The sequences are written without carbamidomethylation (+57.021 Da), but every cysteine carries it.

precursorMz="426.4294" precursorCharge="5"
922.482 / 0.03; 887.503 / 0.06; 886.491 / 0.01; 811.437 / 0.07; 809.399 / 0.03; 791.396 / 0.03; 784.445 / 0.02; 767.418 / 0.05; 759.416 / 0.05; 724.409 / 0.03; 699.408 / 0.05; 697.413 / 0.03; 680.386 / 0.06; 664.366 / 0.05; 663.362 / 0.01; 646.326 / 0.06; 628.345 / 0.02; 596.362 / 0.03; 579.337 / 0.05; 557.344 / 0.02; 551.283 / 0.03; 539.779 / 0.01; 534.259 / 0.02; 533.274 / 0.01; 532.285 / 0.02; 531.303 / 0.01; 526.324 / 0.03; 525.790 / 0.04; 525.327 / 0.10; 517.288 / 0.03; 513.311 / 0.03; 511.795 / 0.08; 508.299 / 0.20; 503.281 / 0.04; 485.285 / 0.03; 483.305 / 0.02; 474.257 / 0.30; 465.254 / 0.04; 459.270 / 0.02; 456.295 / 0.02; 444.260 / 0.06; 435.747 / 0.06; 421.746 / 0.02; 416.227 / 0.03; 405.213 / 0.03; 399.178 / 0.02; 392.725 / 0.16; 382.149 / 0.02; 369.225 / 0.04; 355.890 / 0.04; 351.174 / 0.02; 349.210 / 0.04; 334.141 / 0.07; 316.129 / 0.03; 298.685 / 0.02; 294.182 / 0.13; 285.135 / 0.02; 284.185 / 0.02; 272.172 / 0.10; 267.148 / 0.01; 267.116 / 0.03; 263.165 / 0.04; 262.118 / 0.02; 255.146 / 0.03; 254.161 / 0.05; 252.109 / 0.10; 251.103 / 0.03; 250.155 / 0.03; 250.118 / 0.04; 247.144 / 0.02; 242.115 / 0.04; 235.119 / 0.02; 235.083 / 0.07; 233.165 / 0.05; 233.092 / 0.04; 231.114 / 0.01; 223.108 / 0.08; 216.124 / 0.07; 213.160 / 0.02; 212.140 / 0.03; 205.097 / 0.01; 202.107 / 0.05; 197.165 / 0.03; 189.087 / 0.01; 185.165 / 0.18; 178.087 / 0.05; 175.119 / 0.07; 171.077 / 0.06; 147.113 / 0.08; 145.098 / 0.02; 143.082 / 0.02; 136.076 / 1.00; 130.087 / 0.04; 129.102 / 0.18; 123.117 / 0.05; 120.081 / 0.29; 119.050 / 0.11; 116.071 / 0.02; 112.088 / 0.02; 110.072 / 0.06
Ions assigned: y1 +R = 175.12, y2 +P = 272.17, y4 +PR = 525.33, y4 2+ = 263.17, y5 +A = 596.36, y5 2+ = 298.69, y6 +T = 697.41, y6 2+ = 349.21, y7 +S = 784.45, y7 2+ = 392.73, y8 2+ +Y = 474.26, y9 2+ +M = 539.78, b4 = 513.31, b7 +LFN = 887.50, b7 2+ = 444.26, b8 2+ +Y = 525.79, y2-H2O = 254.16, y2-NH3 = 255.15, y4-NH3 = 508.30, y5-NH3 = 579.34, y6-NH3 = 680.39, y7-NH3 = 767.42, y8-H2O 2+ = 465.25, b7-NH3 2+ = 435.75, internal-ST-H2O = 171.08, internal-ST = 189.09, internal-YS-CO = 223.11, internal-YS-H2O = 233.09, internal-YS = 251.10, internal-FN = 262.12, internal-RLFN = 531.30, internal-DRLF = 532.29, R-NH3 immonium = 112.09, F immonium = 120.08, Y immonium = 136.08
Top candidate: KIDRLFNYMYSTAPRPR (0.99)
Modifications: none | Molecular formula: C96H150N28O25S | Share of listed intensity explained: 54% | Cleavages seen: 10 of 16 | From protein: [Pyruvate dehydrogenase (acetyl-transferring)] kinase isozyme 1, mitochondrial (PDK1, Q15118) | Organism: Homo sapiens | Neutral mass: 2127.111 Da | Residues the ladder does not order: K1-R4, L5-N7, P14-R15

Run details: Biological source: Homo sapiens. Digestion: trypsin. Precursor fragmentation: HCD.